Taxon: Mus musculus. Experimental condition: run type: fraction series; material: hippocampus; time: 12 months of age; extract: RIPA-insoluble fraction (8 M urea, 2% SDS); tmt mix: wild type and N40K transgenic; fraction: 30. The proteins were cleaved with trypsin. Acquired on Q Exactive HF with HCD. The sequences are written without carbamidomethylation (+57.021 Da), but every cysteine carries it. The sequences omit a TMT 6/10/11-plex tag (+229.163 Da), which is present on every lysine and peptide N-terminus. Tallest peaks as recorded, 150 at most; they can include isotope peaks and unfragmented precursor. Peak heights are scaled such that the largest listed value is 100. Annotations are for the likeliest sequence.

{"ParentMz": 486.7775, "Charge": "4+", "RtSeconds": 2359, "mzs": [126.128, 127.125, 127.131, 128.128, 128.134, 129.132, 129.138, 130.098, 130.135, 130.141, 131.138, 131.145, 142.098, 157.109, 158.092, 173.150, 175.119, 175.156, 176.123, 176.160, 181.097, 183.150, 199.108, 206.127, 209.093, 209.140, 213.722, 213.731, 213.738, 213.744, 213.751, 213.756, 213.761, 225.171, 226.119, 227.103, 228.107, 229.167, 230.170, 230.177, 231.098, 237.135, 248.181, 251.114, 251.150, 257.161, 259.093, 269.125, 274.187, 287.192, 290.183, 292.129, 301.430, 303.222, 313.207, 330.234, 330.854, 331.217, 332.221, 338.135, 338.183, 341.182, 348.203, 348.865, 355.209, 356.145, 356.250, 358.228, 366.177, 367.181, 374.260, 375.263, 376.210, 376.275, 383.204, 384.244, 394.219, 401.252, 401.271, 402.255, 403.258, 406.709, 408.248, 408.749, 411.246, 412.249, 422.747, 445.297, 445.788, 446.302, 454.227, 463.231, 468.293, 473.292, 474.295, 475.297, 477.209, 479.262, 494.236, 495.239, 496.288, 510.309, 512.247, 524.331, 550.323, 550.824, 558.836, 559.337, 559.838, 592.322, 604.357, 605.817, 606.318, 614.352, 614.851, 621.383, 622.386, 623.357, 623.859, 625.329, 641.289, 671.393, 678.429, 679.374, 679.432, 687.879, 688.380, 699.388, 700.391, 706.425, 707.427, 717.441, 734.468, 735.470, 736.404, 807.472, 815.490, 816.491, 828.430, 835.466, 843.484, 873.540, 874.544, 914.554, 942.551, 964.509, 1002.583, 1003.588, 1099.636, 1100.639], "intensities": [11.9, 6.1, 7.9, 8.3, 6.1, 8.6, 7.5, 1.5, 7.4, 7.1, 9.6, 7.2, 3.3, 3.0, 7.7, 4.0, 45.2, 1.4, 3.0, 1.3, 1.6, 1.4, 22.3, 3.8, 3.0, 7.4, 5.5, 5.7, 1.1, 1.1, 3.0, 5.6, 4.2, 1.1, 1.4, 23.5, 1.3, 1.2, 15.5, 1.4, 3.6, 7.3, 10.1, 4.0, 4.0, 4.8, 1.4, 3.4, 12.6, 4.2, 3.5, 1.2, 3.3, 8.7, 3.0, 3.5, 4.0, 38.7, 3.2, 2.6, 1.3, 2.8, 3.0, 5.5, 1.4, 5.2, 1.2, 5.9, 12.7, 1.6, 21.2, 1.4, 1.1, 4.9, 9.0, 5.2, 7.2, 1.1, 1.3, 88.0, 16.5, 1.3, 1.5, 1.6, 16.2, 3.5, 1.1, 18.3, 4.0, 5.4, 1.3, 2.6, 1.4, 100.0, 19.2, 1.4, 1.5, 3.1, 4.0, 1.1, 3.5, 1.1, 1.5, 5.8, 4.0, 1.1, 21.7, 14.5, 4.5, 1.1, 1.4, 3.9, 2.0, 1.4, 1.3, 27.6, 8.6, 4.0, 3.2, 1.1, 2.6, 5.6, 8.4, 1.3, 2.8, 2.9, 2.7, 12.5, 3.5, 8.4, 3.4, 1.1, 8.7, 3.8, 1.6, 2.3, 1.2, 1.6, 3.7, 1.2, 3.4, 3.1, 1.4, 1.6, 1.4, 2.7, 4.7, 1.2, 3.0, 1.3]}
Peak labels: 175.119 = y1; 274.187 = y2; 411.246 = y3; 206.127 = y3++; 524.331 = y4; 621.383 = y5; 734.468 = y6; 445.788 = y7++; 510.309 = y8++; 558.836 = y9++; 623.357 = y10++; 687.879 = y11++; 736.404 = y12++; 331.217 = b1; 402.255 = b2; 473.292 = b3; 699.388 = b5; 828.430 = b6; 605.817 = b9++; 157.109 = y1-H2O; 158.092 = y1-NH3; 257.161 = y2-NH3; 394.219 = y3-NH3; 604.357 = y5-NH3; 717.441 = y6-NH3; 873.540 = y7-NH3; 1002.583 = y8-NH3; 1099.636 = y9-NH3; 550.323 = y9-NH3++; 614.352 = y10-H2O++; 384.244 = b2-H2O; 303.222 = a1; 374.260 = a2; 445.297 = a3; 671.393 = a5; 199.108 = int. PE-CO; 209.093 = int. PE-H2O; 209.140 = int. HV-CO; 227.103 = int. PE; 231.098 = int. EE-CO; 237.135 = int. HV; 251.150 = int. LH; 259.093 = int. EE; 338.135 = int. PEE-H2O; 348.203 = int. PLH; 356.145 = int. PEE; 383.204 = int. PER; 496.288 = int. PERL; 512.247 = int. EPER; 706.425 = int. PERLPL; 230.170 = intact tag; 126.128 = reporter ion; 127.125 = reporter ion; 127.131 = reporter ion; 128.128 = reporter ion; 128.134 = reporter ion; 129.132 = reporter ion; 129.138 = reporter ion; 130.135 = reporter ion; 130.141 = reporter ion; 131.138 = reporter ion; 131.145 = reporter ion; 176.123 = y1 isotope; 228.107 = int. PE isotope; 332.221 = b1 isotope; 375.263 = a2 isotope; 403.258 = b2 isotope; 412.249 = y3 isotope; 446.302 = a3 isotope; 474.295 = b3 isotope; 475.297 = b3 2nd isotope; 550.824 = y9-NH3++ isotope; 559.337 = y9++ isotope; 559.838 = y9++ 2nd isotope; 606.318 = b9++ isotope; 614.851 = y10-H2O++ isotope; 622.386 = y5 isotope; 623.859 = y10++ isotope; 688.380 = y11++ isotope; 700.391 = b5 isotope; 707.427 = int. PERLPL isotope; 735.470 = y6 isotope; 874.544 = y7-NH3 isotope; 1003.588 = y8-NH3 isotope; 1100.639 = y9-NH3 isotope
Candidates:
1. TAAPEEPERLPLHVR | very high, 99%
Modifications: only the fixed ones
Calculated mass: 1943.0791 Da
Explained intensity: 82%
Protein: SH3 and multiple ankyrin repeat domains protein 1 (Shank1, D3YZU1)
Protein positions: 1485-1499
Species: Mus musculus
Residues the ladder does not order: none